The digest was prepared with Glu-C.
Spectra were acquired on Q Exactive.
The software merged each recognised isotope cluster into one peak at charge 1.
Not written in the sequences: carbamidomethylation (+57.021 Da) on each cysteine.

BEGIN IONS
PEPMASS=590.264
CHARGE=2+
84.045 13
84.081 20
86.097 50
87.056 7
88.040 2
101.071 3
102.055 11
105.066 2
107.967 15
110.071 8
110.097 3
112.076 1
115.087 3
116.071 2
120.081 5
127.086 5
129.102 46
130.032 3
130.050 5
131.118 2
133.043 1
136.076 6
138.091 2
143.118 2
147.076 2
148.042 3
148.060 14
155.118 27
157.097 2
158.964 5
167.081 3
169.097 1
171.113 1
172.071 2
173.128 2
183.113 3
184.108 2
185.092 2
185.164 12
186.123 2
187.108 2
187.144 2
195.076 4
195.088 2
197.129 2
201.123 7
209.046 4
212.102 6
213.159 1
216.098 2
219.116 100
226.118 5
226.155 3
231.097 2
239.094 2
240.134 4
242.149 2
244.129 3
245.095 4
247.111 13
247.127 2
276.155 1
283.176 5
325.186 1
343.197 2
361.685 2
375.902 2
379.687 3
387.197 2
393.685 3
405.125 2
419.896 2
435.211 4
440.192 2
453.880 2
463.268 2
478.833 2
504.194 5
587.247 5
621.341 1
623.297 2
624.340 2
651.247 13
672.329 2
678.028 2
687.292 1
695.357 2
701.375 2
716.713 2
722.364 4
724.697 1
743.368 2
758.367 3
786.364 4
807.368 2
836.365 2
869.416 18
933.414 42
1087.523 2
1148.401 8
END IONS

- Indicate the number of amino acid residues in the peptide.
  10 residues.

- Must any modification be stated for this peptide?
  Yes, list oxidation on M1 and oxidation on M7.

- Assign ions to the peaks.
  E-H2O immonium	84.045
K-NH3 immonium	84.081
E immonium	102.055
y(1)-H2O	130.050
C(cam) immonium	133.043
y(1)	148.060
b(2)-CH4SO	183.113
a(2)	219.116
b(2)	247.111
y(2)	247.127
PGK internal	283.176
PM[+15.9949]C internal	405.125
PM[+15.9949]CV internal	504.194
y(5)-CH4SO	587.247
y(5)	651.247
PGKPM[+15.9949]C internal	687.292
y(7)	836.365
y(8)-CH4SO	869.416

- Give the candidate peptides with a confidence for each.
  M[+15.9949]VPGKPM[+15.9949]CVE
Certainty: 0.95

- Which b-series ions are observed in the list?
  b2.

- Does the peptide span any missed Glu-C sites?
  None were missed.